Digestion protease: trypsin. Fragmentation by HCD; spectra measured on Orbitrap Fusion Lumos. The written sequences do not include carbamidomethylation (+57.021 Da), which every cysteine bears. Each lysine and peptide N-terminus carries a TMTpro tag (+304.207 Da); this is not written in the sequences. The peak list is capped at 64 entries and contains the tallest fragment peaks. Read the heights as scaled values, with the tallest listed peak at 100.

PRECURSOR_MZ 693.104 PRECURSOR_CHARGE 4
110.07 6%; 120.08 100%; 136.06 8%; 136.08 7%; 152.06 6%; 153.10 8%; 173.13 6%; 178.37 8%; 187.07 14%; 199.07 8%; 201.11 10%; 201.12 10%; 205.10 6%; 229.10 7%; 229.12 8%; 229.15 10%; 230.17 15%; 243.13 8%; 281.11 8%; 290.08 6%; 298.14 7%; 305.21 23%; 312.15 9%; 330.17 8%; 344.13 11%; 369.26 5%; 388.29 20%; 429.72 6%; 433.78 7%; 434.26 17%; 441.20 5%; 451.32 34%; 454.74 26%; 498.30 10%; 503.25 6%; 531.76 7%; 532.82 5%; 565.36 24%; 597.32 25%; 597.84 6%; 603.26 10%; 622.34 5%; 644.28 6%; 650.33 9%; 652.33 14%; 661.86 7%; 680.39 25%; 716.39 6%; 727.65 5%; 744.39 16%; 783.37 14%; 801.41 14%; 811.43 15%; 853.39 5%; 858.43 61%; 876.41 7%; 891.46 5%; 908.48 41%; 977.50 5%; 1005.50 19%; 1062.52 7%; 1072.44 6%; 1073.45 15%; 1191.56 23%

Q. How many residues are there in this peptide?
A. The peptide has 19 residues.

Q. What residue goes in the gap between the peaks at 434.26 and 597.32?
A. Spacing 163.06 -> tyrosine (Y), residue mass 163.06.

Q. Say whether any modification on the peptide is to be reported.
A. No modifications to list.

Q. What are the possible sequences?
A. {"EYFGGFGEVESIELPMDNK": "99%"}

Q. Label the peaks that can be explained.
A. 451.32 [y1], 565.36 [y2], 680.39 [y3], 811.43 [y4], 908.48 [y5], 454.74 [y5^2], 434.26 [b1], 597.32 [b2], 744.39 [b3], 801.41 [b4], 858.43 [b5], 1005.50 [b6], 1062.52 [b7], 1191.56 [b8], 891.46 [y5-NH3], 716.39 [a3], 977.50 [a6], 173.13 [internal SI-CO], 187.07 [internal GE], 201.11 [internal PM-CO], 201.12 [internal SI], 205.10 [internal FG], 229.10 [internal PM], 229.12 [internal EV], 243.13 [internal IE], 312.15 [internal ESI-H2O], 330.17 [internal ESI], 344.13 [internal PMD], 120.08 [immonium F], 136.08 [immonium Y], 305.21 [tag ion]

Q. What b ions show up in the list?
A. b1, b2, b3, b4, b5, b6, b7 and b8.

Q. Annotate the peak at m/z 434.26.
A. m/z 434.26 is identified as b1, representing the first residue (E), charge 1+.

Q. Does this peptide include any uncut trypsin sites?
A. Count: 0.

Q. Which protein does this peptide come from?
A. Heterogeneous nuclear ribonucleoprotein D0 (Hnrnpd, Q60668), residues 200 to 218.